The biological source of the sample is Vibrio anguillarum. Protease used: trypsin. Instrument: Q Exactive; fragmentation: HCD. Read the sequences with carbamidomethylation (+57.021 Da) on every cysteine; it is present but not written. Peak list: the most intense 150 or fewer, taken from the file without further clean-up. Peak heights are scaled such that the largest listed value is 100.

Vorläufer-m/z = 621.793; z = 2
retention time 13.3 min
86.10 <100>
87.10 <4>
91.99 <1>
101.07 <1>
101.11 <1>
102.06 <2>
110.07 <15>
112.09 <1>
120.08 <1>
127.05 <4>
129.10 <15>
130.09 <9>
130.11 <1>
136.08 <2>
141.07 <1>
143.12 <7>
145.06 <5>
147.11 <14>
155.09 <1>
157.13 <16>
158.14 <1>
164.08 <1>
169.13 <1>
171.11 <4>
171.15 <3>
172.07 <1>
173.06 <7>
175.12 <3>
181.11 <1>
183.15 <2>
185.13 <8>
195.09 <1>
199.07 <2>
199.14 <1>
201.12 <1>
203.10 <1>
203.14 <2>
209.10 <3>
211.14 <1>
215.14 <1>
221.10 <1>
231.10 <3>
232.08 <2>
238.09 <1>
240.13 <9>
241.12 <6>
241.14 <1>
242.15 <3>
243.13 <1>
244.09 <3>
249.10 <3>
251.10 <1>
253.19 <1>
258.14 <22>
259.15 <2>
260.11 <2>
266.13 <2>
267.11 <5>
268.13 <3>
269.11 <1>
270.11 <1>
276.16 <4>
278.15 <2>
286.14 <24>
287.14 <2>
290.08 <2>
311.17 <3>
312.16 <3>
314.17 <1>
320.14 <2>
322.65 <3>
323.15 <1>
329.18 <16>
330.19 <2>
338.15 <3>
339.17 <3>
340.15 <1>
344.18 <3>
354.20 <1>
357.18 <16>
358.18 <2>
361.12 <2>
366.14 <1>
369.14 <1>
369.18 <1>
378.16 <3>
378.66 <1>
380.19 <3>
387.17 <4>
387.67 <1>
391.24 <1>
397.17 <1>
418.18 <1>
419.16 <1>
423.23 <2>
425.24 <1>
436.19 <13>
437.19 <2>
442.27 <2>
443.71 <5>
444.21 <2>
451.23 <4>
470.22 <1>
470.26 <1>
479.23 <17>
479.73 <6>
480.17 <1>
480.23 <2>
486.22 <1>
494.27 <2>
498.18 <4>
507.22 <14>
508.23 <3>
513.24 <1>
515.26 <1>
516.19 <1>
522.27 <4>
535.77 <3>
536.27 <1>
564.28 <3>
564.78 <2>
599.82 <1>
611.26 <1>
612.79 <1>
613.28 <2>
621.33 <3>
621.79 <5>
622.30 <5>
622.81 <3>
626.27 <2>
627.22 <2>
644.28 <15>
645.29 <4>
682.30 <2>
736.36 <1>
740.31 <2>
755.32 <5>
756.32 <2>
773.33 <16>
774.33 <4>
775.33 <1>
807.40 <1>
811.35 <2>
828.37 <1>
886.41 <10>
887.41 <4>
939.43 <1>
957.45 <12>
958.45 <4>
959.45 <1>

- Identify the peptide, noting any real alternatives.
  N[+0.9840]GIAIEHACEK (confidence 99%)

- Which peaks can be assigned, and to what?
  147.11 y1, 276.16 y2, 436.19 y3, 507.22 y4, 644.28 y5, 322.65 y5++, 773.33 y6, 387.17 y6++, 886.41 y7, 443.71 y7++, 957.45 y8, 479.23 y8++, 535.77 y9++, 564.28 y10++, 173.06 b2, 286.14 b3, 357.18 b4, 470.26 b5, 736.36 b7, 807.40 b8, 129.10 y1-H2O, 130.09 y1-NH3, 418.18 y3-H2O, 419.16 y3-NH3, 626.27 y5-H2O, 755.32 y6-H2O, 378.16 y6-H2O++, 939.43 y8-H2O, 470.22 y8-H2O++, 268.13 b3-H2O, 269.11 b3-NH3, 339.17 b4-H2O, 340.15 b4-NH3, 145.06 a2, 258.14 a3, 329.18 a4, 442.27 a5, 612.79 p-H2O++, 613.28 p-NH3++, 621.79 p++, 143.12 internal GI-CO, 157.13 internal IA-CO, 171.11 internal GI, 181.11 internal HA-CO, 185.13 internal IA, 209.10 internal HA, 215.14 internal IE-CO, 232.08 internal AC, 242.15 internal GIA, 243.13 internal IE, 249.10 internal EH-H2O, 267.11 internal EH, 290.08 internal CE, 314.17 internal AIE, 320.14 internal EHA-H2O, 338.15 internal EHA, 361.12 internal ACE, 369.14 internal HAC, 380.19 internal IEH, 451.23 internal AIEH, 498.18 internal EHAC, 86.10 imm(L/I), 101.11 imm(K), 102.06 imm(E), 110.07 imm(H), 87.10 imm(L/I) isotope, 130.11 y1-H2O isotope, 158.14 internal IA-CO isotope, 259.15 a3 isotope, 287.14 b3 isotope, 323.15 y5++ isotope, 330.19 a4 isotope, 358.18 b4 isotope, 378.66 y6-H2O++ isotope, 387.67 y6++ isotope, 437.19 y3 isotope, 444.21 y7++ isotope, 479.73 y8++ isotope, 480.23 y8++ 2nd isotope, 508.23 y4 isotope, 536.27 y9++ isotope, 564.78 y10++ isotope, 622.30 p++ isotope, 645.29 y5 isotope, 756.32 y6-H2O isotope, 774.33 y6 isotope, 775.33 y6 2nd isotope, 887.41 y7 isotope, 958.45 y8 isotope, 959.45 y8 2nd isotope